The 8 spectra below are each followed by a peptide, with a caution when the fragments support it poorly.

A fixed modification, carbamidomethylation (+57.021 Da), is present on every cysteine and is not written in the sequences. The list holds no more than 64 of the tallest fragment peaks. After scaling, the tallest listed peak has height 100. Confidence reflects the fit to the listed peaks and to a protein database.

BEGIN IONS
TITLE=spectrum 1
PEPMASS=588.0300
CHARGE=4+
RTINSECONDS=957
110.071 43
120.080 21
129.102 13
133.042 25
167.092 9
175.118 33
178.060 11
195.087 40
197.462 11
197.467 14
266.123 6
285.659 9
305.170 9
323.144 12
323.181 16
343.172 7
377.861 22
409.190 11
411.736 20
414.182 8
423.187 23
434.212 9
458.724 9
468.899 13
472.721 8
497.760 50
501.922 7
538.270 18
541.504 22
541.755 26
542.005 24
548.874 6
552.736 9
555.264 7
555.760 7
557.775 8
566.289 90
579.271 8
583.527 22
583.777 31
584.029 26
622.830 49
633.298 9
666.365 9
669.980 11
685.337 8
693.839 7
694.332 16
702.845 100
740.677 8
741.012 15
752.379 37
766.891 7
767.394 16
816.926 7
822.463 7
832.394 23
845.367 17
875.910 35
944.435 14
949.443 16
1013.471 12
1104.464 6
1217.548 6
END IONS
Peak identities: [(175.118, "y1"), (538.270, "y4"), (666.365, "y5"), (822.463, "y6"), (411.736, "y6++"), (497.760, "y8++"), (566.289, "y9++"), (377.861, "y9+++"), (622.830, "y10++"), (702.845, "y11++"), (468.899, "y11+++"), (752.379, "y12++"), (501.922, "y12+++"), (832.394, "y13++"), (555.264, "y13+++"), (875.910, "y14++"), (949.443, "y15++"), (633.298, "y15+++"), (1013.471, "y16++"), (541.504, "y17++++"), (740.677, "y18+++"), (555.760, "y18++++"), (323.181, "b3"), (685.337, "b6"), (343.172, "b6++"), (845.367, "b7"), (423.187, "b7++"), (944.435, "b8"), (472.721, "b8++"), (1104.464, "b9"), (552.736, "b9++"), (1217.548, "b10"), (557.775, "y9-NH3++"), (693.839, "y11-H2O++"), (694.332, "y11-NH3++"), (305.170, "b3-H2O"), (434.212, "b4-NH3"), (414.182, "b7-H2O++"), (583.527, "parent-NH3++++"), (167.092, "internal GH-CO"), (195.087, "internal GH"), (266.123, "internal HQ"), (323.144, "internal GHQ"), (110.071, "H immonium"), (120.080, "F immonium"), (133.042, "C(cam) immonium"), (541.755, "y17++++ isotope"), (542.005, "y17++++ 2nd isotope"), (583.777, "parent-NH3++++ isotope"), (584.029, "parent-NH3++++ 2nd isotope"), (741.012, "y18+++ isotope")]
Best candidate: KGHQFSCVCLHGDRKPHER with an M+1 precursor [0.90]

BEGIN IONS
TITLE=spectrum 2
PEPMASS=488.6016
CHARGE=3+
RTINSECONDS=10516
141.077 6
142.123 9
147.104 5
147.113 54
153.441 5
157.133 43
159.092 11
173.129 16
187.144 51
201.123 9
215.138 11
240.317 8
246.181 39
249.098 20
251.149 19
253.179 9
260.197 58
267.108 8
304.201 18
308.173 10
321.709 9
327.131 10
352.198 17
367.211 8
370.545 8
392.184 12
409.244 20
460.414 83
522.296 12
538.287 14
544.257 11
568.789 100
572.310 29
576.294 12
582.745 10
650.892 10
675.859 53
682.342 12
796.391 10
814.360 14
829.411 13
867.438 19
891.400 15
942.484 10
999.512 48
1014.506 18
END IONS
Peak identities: [(147.113, "y1"), (246.181, "y2"), (409.244, "y3"), (572.310, "y4"), (829.411, "y6"), (942.484, "y7"), (999.512, "y8"), (568.789, "y9++"), (675.859, "y11++"), (215.138, "b2"), (522.296, "b5"), (187.144, "a2"), (251.149, "internal LH"), (308.173, "internal LHG"), (327.131, "internal YY"), (352.198, "internal TLH")]
Best candidate: LTLHGLQ[Deamidated]QYYVK [0.55] or LTLHGLQQ[Deamidated]YYVK [0.45]
The fragments leave the site open.

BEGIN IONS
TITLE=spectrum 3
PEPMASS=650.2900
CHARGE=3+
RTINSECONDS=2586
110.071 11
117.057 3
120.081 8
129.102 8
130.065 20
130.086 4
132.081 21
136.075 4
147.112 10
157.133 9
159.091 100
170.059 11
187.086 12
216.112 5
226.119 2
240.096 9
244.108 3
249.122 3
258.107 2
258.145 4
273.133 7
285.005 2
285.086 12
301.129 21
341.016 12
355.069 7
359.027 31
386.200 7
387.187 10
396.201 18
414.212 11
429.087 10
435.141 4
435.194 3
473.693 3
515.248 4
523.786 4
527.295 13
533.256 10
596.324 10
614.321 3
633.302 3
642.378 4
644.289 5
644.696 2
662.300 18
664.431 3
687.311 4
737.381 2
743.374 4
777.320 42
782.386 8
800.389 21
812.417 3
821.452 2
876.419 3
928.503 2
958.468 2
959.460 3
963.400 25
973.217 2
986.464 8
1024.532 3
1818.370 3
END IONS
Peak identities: [(147.112, "y1"), (533.256, "y4"), (662.300, "y5"), (777.320, "y6"), (963.400, "y7"), (301.129, "b2"), (414.212, "b3"), (527.295, "b4"), (614.321, "b5"), (743.374, "b6"), (800.389, "b7"), (986.464, "b8"), (644.289, "b10++"), (129.102, "y1-H2O"), (130.086, "y1-NH3"), (258.145, "y2-H2O"), (386.200, "y3-H2O"), (387.187, "y3-NH3"), (515.248, "y4-H2O"), (473.693, "y7-NH3++"), (396.201, "b3-H2O"), (596.324, "b5-H2O"), (782.386, "b7-H2O"), (273.133, "a2"), (958.468, "a8"), (216.112, "internal GW-CO"), (240.096, "internal EQ-H2O"), (244.108, "internal GW"), (258.107, "internal EQ"), (110.071, "H immonium"), (136.075, "Y immonium"), (159.091, "W immonium")]
Best candidate: HYLLSQ[Deamidated]GWWDEEQEK [0.99]

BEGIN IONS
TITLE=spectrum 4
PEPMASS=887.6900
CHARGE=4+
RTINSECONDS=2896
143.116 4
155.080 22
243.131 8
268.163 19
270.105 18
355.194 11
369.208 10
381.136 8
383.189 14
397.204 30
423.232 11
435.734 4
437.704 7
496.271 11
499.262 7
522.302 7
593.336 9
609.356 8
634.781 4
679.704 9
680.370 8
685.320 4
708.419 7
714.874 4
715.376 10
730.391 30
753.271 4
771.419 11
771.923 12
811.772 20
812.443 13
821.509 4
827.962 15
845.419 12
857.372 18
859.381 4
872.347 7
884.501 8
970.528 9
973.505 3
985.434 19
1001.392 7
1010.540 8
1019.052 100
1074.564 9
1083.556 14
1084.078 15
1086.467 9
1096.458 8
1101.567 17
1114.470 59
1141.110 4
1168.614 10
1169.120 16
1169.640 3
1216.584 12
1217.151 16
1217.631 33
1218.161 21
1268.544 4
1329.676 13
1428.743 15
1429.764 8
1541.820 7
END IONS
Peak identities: [(423.232, "y3"), (522.302, "y4"), (593.336, "y5"), (730.391, "y6"), (845.419, "y7"), (973.505, "y8"), (1101.567, "y9"), (1216.584, "y10"), (1329.676, "y11"), (1428.743, "y12"), (714.874, "y12++"), (1541.820, "y13"), (771.419, "y13++"), (827.962, "y14++"), (884.501, "y15++"), (970.528, "y17++"), (1019.052, "y18++"), (679.704, "y18+++"), (1168.614, "y21++"), (1217.151, "y22++"), (811.772, "y22+++"), (499.262, "b4"), (685.320, "b6"), (857.372, "b8"), (985.434, "b9"), (1114.470, "b10"), (1268.544, "b12"), (634.781, "b12++"), (1083.556, "y9-H2O"), (1010.540, "y18-NH3++"), (1074.564, "y19-H2O++"), (1096.458, "b10-H2O"), (155.080, "internal PG"), (243.131, "internal LE"), (268.163, "internal PGL"), (270.105, "internal PGD"), (383.189, "internal PGDI"), (397.204, "internal EPGL"), (496.271, "internal PGDII"), (609.356, "internal PGDIII"), (715.376, "y12++ isotope"), (771.923, "y13++ isotope"), (1169.120, "y21++ isotope")]
Best candidate: ITFHGEGDQEPGLEPGDIIIVLDQKDHAVFTR with an M+1 precursor [0.90]

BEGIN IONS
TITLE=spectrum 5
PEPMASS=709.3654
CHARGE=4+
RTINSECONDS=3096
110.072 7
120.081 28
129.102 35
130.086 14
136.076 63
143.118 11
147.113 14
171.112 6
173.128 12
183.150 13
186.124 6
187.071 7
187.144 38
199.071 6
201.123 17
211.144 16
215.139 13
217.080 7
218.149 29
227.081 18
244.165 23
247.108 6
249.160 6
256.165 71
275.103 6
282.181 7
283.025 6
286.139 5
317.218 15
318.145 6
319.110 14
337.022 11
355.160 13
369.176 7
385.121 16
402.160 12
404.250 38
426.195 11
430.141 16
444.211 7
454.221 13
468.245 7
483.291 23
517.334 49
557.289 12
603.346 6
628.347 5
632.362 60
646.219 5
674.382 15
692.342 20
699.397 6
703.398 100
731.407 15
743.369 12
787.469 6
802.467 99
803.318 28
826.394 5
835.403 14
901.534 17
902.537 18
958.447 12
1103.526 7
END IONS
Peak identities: [(147.113, "y1"), (218.149, "y2"), (317.218, "y3"), (404.250, "y4"), (517.334, "y5"), (632.362, "y6"), (703.398, "y7"), (802.467, "y8"), (901.534, "y9"), (186.124, "b2"), (835.403, "b15++"), (129.102, "y1-H2O"), (130.086, "y1-NH3"), (201.123, "y2-NH3"), (826.394, "b15-H2O++"), (958.447, "b17-H2O++"), (143.118, "internal VA-CO"), (171.112, "internal VA"), (187.071, "internal AD"), (187.144, "internal TI-CO"), (199.071, "internal SE-H2O"), (215.139, "internal TI"), (217.080, "internal SE"), (286.139, "internal VAD"), (110.072, "H immonium"), (120.081, "F immonium"), (136.076, "Y immonium"), (902.537, "y9 isotope")]
Best candidate: GKTILHYM[Oxidation]GTSTFSEYTVVADISVAK [0.90]

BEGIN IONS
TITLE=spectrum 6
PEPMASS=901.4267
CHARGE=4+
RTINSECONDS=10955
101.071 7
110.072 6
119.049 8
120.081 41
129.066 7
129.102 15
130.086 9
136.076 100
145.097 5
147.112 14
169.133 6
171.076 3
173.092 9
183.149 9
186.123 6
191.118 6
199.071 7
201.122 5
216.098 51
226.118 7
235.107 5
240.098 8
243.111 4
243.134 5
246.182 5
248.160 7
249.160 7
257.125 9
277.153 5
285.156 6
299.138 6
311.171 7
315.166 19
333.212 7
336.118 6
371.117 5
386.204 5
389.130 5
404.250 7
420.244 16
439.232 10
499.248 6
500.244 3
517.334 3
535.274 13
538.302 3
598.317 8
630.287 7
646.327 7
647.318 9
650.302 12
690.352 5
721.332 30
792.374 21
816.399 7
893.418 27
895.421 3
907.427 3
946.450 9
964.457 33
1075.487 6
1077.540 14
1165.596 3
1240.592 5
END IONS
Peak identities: [(147.112, "y1"), (246.182, "y2"), (333.212, "y3"), (420.244, "y4"), (535.274, "y5"), (650.302, "y6"), (721.332, "y7"), (792.374, "y8"), (893.418, "y9"), (964.457, "y10"), (1077.540, "y11"), (1240.592, "y12"), (216.098, "b2"), (315.166, "b3"), (386.204, "b4"), (500.244, "b5"), (647.318, "b6"), (129.102, "y1-H2O"), (130.086, "y1-NH3"), (946.450, "y10-H2O"), (199.071, "b2-NH3"), (630.287, "b6-NH3"), (145.097, "internal AT-CO"), (173.092, "internal AT"), (201.122, "internal SI"), (235.107, "internal FS"), (249.160, "internal YL-CO"), (277.153, "internal YL"), (285.156, "internal NVA"), (336.118, "internal N[Deamidated]GY"), (389.130, "internal SEN[Deamidated]G"), (110.072, "H immonium"), (120.081, "F immonium"), (136.076, "Y immonium")]
Best candidate: TNVANFPGHSGPITSIAFSEN[Deamidated]GYYLATAADDSSVK [0.95]

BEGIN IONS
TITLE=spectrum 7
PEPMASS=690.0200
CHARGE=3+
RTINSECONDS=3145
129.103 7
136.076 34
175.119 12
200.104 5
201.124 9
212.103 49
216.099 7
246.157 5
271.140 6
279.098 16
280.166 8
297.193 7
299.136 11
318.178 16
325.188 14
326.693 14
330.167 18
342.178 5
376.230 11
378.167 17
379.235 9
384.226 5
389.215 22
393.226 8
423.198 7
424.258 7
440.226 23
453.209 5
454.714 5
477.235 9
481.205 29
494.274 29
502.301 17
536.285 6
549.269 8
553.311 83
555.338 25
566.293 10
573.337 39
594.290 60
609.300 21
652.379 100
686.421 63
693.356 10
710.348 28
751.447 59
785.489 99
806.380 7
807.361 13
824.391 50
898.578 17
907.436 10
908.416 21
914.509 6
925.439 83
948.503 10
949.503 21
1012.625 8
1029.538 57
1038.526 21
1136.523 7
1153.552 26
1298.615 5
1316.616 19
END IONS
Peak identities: [(175.119, "y1"), (246.157, "y2"), (393.226, "y3"), (494.274, "y4"), (609.300, "y5"), (710.348, "y6"), (824.391, "y7"), (925.439, "y8"), (1038.526, "y9"), (1153.552, "y10"), (1316.616, "y11"), (299.136, "b3"), (806.380, "y7-H2O"), (807.361, "y7-NH3"), (907.436, "y8-H2O"), (908.416, "y8-NH3"), (454.714, "y8-NH3++"), (1136.523, "y10-NH3"), (1298.615, "y11-H2O"), (423.198, "b5-H2O"), (536.285, "b6-H2O"), (271.140, "a3"), (330.167, "internal DIT"), (342.178, "internal AQAA"), (378.167, "internal VYD"), (384.226, "internal QAAI"), (477.235, "internal VVYD"), (136.076, "Y immonium")]
Best candidate: [Acetyl]-GAQAAIVVYDITNTDTFAR [0.99]

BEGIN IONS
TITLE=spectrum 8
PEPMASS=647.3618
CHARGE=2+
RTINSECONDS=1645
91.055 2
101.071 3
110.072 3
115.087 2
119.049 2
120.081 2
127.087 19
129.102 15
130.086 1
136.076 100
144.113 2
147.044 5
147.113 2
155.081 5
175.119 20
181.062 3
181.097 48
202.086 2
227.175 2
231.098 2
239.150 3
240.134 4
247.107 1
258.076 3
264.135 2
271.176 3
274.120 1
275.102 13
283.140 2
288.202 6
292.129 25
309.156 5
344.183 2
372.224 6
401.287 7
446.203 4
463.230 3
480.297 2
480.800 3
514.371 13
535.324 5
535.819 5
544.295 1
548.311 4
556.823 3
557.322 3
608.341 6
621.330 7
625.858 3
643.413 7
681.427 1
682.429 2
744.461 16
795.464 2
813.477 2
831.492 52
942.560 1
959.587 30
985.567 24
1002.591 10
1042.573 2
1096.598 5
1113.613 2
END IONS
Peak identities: [(175.119, "y1"), (288.202, "y2"), (401.287, "y3"), (514.371, "y4"), (643.413, "y5"), (744.461, "y6"), (831.492, "y7"), (959.587, "y8"), (480.297, "y8++"), (463.230, "b3"), (271.176, "y2-NH3"), (813.477, "y7-H2O"), (942.560, "y8-NH3"), (535.324, "y9-H2O++"), (535.819, "y9-NH3++"), (446.203, "b3-NH3"), (227.175, "internal LL"), (231.098, "internal TE"), (344.183, "internal TEL"), (101.071, "Q immonium"), (136.076, "Y immonium"), (480.800, "y8++ isotope")]
Best candidate: [Carbamyl]-YQKSTELLIR [0.95] or YQK[Carbamyl]STELLIR [0.05]
The fragments leave the site open.

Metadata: Sample organism: Homo sapiens. Proteolysis was carried out with trypsin. The fragmentation method was HCD.